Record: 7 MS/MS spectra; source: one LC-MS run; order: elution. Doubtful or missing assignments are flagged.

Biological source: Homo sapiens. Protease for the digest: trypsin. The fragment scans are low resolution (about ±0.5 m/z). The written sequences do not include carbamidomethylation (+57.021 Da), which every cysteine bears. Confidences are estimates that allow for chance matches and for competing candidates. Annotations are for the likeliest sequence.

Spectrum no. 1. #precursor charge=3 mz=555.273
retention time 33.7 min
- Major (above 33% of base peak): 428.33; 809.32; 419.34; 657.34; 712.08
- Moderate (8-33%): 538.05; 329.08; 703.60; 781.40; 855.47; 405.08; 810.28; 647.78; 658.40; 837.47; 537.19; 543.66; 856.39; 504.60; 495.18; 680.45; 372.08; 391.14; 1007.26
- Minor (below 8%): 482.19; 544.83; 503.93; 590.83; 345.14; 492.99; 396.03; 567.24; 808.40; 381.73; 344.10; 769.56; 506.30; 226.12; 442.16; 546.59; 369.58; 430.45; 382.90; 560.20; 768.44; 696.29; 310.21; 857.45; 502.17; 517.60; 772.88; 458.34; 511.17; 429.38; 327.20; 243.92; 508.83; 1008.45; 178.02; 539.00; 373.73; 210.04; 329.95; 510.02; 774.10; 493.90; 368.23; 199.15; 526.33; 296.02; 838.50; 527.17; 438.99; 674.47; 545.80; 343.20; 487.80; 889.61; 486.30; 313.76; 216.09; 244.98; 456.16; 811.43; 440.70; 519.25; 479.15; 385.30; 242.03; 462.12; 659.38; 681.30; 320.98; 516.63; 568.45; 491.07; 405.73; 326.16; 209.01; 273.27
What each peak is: 209.01 is b2+, 329.08 is y6++, 405.08 is b7++, 419.34 is y8-H2O++, 428.33 is y8++, 495.18 is b9-H2O++, 504.60 is b9++, 543.66 is b10-H2O++, 560.20 is y5+, 567.24 is b5+, 657.34 is y6+, 658.40 is y6+ M+1, 809.32 is b7+, 810.28 is b7+ M+1, 837.47 is y8-H2O+, 838.50 is y8-H2O+ M+1, 855.47 is y8+, 856.39 is y8+ M+1
Proposed peptide: AHNN(deam)ELEPTPGNTLR
Assignment confidence: 40%
Could also be: AHN(deam)NELEPTPGNTLR, 35%; anything else, 25%

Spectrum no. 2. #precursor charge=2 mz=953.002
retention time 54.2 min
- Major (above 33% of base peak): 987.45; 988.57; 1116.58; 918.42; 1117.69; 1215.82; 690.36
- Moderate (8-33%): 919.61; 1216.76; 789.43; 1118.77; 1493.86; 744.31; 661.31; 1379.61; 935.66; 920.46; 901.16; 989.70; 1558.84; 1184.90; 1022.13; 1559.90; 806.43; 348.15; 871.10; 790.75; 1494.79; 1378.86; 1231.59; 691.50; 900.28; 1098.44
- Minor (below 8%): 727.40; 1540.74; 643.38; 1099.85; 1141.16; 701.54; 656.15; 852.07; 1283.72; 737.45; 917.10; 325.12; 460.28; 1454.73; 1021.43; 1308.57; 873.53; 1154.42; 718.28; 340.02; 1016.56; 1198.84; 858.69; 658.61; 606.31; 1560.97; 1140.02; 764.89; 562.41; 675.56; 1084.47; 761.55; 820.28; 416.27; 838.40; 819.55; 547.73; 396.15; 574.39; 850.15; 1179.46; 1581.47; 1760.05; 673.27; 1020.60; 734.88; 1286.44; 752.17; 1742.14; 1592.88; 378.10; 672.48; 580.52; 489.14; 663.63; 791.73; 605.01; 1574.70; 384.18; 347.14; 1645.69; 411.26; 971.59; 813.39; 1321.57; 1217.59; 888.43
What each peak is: 347.14 is y3+, 384.18 is a4+, 460.28 is y4+, 672.48 is b6-H2O+, 673.27 is b6-NH3+, 675.56 is y6+, 690.36 is b6+, 691.50 is b6+ M+1, 761.55 is a7+, 789.43 is b7+, 873.53 is y8-NH3+, 900.28 is b8-H2O+, 918.42 is b8+, 919.61 is b8+ M+1, 987.45 is y9+, 1084.47 is b10-H2O+, 1116.58 is y10+, 1117.69 is y10+ M+1, 1215.82 is y11+, 1216.76 is y11+ M+1, 1378.86 is y12+, 1493.86 is y13+, 1494.79 is y13+ M+1, 1540.74 is b14-H2O+, 1558.84 is b14+, 1559.90 is b14+ M+1, 1592.88 is y14+, 1645.69 is b15+
Proposed peptide: IAQVDYVEPSQNTISLK
Assignment confidence: 99%
Could also be: none close

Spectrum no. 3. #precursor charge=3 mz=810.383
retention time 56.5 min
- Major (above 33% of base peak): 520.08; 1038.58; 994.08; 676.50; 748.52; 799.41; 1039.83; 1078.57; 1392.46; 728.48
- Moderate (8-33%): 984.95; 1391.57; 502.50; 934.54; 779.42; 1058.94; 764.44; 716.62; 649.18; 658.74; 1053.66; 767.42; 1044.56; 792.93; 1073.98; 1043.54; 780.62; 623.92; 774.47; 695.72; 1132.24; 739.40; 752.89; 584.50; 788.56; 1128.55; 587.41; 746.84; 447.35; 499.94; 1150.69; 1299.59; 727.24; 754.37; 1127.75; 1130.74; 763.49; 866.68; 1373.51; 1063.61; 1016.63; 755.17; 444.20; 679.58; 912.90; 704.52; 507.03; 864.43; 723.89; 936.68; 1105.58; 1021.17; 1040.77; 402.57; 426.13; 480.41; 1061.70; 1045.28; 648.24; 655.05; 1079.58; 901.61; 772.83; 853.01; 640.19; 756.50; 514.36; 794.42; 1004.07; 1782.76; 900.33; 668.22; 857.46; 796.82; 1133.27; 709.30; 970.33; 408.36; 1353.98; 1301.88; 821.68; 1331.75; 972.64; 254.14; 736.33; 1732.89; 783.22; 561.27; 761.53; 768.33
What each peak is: 502.50 is y4+, 520.08 is y9++, 584.50 is y10++, 676.50 is y12++, 716.62 is y6+, 748.52 is y14++, 857.46 is b16++, 934.54 is b8+, 1038.58 is y9+, 1078.57 is b10+, 1079.58 is b10+ M+1, 1150.69 is y21++ or y10-NH3+, 1391.57 is b13+, 1392.46 is b13+ M+1
Proposed peptide: ENENCSSLGSPSEPPQTLDLVR
Assignment confidence: 85%
Could also be: anything else, 15%

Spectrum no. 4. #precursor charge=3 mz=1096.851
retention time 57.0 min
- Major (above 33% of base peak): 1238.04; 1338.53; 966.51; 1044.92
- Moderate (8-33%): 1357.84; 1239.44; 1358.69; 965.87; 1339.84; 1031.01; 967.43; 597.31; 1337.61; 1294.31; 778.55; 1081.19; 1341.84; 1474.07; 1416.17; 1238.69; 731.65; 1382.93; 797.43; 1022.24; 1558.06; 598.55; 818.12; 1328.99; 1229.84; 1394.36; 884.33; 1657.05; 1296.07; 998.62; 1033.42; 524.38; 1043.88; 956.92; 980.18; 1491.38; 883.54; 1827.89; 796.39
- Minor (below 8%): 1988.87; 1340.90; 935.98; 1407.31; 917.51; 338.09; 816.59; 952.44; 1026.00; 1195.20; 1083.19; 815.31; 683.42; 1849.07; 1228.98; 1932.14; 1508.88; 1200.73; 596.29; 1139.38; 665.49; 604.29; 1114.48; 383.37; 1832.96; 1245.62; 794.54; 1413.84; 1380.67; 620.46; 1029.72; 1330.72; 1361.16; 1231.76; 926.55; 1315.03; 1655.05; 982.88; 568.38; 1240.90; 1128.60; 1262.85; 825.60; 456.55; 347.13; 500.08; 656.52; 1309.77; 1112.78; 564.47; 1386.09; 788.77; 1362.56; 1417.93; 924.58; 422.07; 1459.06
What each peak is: 338.09 is y2+, 596.29 is b7-H2O+, 604.29 is y4+, 683.42 is b8-H2O+, 796.39 is b9-H2O+, 818.12 is y13++, 883.54 is b10-H2O+, 966.51 is y16++, 1022.24 is b21++, 1081.19 is y18++, 1128.60 is b12+, 1238.04 is y21++, 1338.53 is y23++, 1357.84 is b14+, 1358.69 is b14+ M+1, 1416.17 is y25++, 1474.07 is y26++, 1558.06 is b29++
Proposed peptide: GTPSDGVSLSNLTQPSLTATDQQ(deam)QQEEHYR
Assignment confidence: 20%
Could also be: GTPSDGVSLSNLTQPSLTATDQQQQ(deam)EEHYR, 20%; GTPSDGVSLSNLTQPSLTATDQQQ(deam)QEEHYR, 15%; GTPSDGVSLSNLTQPSLTATDQ(deam)QQQEEHYR, 15%; anything else, 30%

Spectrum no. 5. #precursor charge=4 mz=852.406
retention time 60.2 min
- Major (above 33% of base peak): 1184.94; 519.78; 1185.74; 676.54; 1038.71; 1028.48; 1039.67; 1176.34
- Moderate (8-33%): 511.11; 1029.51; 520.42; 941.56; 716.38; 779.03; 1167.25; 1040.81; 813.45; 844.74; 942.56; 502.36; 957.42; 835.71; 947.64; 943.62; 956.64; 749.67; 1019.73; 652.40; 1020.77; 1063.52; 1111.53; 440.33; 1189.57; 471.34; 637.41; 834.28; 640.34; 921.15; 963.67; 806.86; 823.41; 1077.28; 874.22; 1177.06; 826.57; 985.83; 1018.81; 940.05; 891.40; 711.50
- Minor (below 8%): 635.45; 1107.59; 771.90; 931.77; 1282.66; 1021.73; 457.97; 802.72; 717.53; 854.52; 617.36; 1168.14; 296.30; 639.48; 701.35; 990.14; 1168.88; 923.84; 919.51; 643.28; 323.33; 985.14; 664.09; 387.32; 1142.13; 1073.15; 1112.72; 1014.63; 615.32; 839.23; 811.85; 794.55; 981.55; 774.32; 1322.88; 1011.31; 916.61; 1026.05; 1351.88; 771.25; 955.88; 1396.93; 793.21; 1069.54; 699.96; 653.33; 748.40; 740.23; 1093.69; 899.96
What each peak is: 387.32 is y3+, 471.34 is y8++, 502.36 is y4+, 519.78 is y9++, 615.32 is y5+, 617.36 is b5-H2O+, 635.45 is b5+, 676.54 is y12++, 716.38 is y6+, 717.53 is y6+ M+1, 826.57 is y7-H2O+, 899.96 is b15++, 941.56 is y8+, 942.56 is y8+ M+1, 947.64 is b16-H2O++, 956.64 is b16++, 985.14 is b17++, 1028.48 is b18++, 1038.71 is y9+, 1077.28 is b19++, 1111.53 is b20-H2O++, 1176.34 is b21-H2O++, 1184.94 is b21++, 1322.88 is y24++, 1351.88 is y12+
Proposed peptide: TYEQIKVDENEN(deam)CSSLGSPSEPPQTLDLVR
Assignment confidence: 60%
Could also be: TYEQIKVDEN(deam)ENCSSLGSPSEPPQTLDLVR, 20%; TYEQ(deam)IKVDENENCSSLGSPSEPPQTLDLVR, 5%

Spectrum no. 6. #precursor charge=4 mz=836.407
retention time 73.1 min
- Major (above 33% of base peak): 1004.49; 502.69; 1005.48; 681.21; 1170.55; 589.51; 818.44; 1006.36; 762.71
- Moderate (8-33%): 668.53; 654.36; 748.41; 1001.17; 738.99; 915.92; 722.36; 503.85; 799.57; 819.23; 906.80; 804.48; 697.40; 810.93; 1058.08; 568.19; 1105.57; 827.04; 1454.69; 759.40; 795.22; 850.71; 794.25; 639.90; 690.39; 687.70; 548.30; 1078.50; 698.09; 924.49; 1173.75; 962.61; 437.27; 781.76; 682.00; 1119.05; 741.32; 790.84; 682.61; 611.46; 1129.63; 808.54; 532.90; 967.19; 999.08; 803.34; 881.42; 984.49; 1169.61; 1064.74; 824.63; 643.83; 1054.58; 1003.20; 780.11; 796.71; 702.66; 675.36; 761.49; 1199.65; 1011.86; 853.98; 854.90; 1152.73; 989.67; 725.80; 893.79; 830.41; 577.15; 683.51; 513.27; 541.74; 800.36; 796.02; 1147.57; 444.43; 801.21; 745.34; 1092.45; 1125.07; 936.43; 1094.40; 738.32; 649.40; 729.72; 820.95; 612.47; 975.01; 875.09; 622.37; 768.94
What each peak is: 437.27 is y3+, 502.69 is y8++, 532.90 is b10++, 548.30 is b5-NH3+ or y4-H2O+, 589.51 is b11++, 681.21 is y5+, 697.40 is b13++, 794.25 is y6+, 796.71 is b15++, 818.44 is b8-H2O+, 924.49 is y17++, 975.01 is y18++, 1004.49 is y8+, 1005.48 is y8+ M+1, 1105.57 is y9+, 1119.05 is b22++, 1169.61 is b23++
Proposed peptide: LTPRPSPSPMIESTPMSIAGDATPLLDEM(ox)DR isolated at M+1
Assignment confidence: 90%
Could also be: none close

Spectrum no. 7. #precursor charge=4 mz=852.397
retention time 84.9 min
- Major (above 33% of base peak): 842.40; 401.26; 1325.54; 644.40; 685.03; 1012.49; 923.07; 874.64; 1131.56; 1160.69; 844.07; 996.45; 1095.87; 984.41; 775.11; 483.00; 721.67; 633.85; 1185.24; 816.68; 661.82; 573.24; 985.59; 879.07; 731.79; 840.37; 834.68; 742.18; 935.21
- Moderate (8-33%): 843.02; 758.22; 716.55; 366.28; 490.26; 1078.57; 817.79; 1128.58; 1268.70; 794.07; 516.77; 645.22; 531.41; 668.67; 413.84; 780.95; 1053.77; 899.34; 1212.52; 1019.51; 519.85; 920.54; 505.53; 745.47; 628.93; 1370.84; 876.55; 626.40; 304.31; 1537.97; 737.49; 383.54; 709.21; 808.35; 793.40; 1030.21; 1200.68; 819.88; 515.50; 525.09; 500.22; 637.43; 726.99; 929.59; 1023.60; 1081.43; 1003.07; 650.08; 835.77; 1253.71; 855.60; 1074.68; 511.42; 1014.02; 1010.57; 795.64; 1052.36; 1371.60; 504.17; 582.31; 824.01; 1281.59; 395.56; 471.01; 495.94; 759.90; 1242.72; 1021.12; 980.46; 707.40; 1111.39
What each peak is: 304.31 is y2+, 401.26 is y3+, 515.50 is y4+, 626.40 is y5-H2O+, 644.40 is y5+, 645.22 is y5+ M+1, 685.03 is b12++, 745.47 is b7+, 842.40 is b15++, 874.64 is b8+, 935.21 is b17++, 984.41 is y18++, 1128.58 is y9+, 1185.24 is y22++, 1268.70 is b24++, 1281.59 is b11+, 1325.54 is b25++, 1537.97 is y14+
Proposed peptide: KM(ox)AVDALEYDESAEDANPAGALEEILENPER isolated at M+1
Assignment confidence: 95%
Could also be: KM(ox)AVDALEYDESAEDAN(deam)PAGALEEILENPER, 5%